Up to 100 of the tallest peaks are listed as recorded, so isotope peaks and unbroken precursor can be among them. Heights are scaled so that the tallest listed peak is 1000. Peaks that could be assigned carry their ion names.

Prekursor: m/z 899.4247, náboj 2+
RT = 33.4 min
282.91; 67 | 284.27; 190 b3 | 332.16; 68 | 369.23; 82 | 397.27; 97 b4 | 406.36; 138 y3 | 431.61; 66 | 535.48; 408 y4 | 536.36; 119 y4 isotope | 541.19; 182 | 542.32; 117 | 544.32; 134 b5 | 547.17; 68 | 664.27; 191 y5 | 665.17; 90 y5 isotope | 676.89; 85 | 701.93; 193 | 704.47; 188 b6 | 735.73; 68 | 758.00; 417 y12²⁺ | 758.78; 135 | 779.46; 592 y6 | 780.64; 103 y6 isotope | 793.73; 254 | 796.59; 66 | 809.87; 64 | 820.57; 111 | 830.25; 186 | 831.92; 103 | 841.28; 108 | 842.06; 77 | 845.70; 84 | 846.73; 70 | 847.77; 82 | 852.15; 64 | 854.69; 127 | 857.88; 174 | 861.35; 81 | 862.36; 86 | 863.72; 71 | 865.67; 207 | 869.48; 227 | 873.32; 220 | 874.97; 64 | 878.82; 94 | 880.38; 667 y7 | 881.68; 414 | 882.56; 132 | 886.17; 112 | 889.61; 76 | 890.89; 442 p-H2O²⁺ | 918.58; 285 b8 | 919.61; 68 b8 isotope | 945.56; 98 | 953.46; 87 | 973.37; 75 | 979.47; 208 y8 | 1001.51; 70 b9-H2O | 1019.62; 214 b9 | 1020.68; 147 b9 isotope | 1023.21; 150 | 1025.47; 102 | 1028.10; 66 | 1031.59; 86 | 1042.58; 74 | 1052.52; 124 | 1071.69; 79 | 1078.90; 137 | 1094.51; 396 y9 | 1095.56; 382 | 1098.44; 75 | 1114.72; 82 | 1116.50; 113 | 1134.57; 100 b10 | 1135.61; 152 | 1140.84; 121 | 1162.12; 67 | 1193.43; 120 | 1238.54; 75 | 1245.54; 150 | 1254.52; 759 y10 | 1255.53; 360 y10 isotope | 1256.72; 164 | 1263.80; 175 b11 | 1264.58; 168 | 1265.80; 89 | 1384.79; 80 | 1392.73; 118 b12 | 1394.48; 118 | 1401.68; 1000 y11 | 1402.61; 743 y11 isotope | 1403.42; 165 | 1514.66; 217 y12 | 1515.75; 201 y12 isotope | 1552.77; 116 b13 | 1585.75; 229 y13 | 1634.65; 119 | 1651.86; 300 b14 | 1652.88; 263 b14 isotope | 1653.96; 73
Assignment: VLAIFC[Carbamidomethyl]DVTDEEC[Carbamidomethyl]VK
Reliability: very strong, 99%
Modifications: carbamidomethylation on C6 and carbamidomethylation on C13
Chemical formula: C77H124N18O27S2
Theoretical neutral mass: 1796.8325 Da
Precursor mass error: +1.3 ppm
Bonds covered: 13 of 14
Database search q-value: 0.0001
Observed mass: 1796.835 Da
Residues whose order the peaks leave open: V1-L2

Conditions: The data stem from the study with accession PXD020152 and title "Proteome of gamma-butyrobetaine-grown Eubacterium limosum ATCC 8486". Sample origin: Eubacterium limosum. The sample: strain: ATCC 8486; genome: CP019962.1; material: cells; treatment: gamma-butyrobetaine as growth substrate; dose: 50 mM; medium: defined anaerobic low salt medium. Proteins were subjected to digestion with trypsin. Recorded on Orbitrap Fusion. Fragment tolerance: 0.5 m/z.